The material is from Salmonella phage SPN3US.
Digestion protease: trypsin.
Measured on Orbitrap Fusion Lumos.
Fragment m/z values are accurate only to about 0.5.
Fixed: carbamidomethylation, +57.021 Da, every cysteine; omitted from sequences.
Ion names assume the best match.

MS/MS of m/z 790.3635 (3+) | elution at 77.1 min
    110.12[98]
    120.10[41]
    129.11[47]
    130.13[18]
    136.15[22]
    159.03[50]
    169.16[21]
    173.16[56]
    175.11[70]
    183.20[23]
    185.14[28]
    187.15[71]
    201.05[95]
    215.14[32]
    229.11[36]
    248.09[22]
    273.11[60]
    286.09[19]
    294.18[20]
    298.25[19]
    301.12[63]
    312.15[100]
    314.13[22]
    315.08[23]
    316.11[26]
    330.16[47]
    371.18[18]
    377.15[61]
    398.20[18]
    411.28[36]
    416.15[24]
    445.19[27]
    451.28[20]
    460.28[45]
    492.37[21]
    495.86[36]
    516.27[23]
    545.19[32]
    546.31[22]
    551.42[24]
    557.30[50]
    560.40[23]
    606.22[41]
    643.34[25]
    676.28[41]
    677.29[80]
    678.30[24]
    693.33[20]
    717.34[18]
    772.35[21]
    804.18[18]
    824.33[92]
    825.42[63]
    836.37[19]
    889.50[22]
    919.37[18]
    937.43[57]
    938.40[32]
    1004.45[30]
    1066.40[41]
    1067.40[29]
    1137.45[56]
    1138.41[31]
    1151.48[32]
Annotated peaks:
175.11  y1
377.15  y3
606.22  y5
677.29  y6
824.33  y7
937.43  y8
1066.40  y9
1137.45  y10
301.12  b2
416.15  b3
545.19  b4
804.18  b6
919.37  b7
460.28  b7²⁺
516.27  b13³⁺
398.20  b3-H2O
643.34  b11-H2O²⁺
273.11  a2 or b4²⁺
560.40  b9²⁺ or y10-H2O²⁺
676.28  y12²⁺ or b5
110.12  imm(H)
120.10  imm(F)
136.15  imm(Y)
678.30  y6 M+1
938.40  y8 M+1
1067.40  y9 M+1
1138.41  y10 M+1
Top hit: HYDEMKDVTIAELFANDSDR (99%)
Modified residues: none
Theoretical neutral mass: 2368.0641 Da
Matched intensity: 48%
Cleavages seen: 13 of 19
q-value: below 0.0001
Measured neutral mass: 2368.069 Da
Residues the ladder does not order: H1-Y2, M5-K6, V8-I10, N16-D17, S18-D19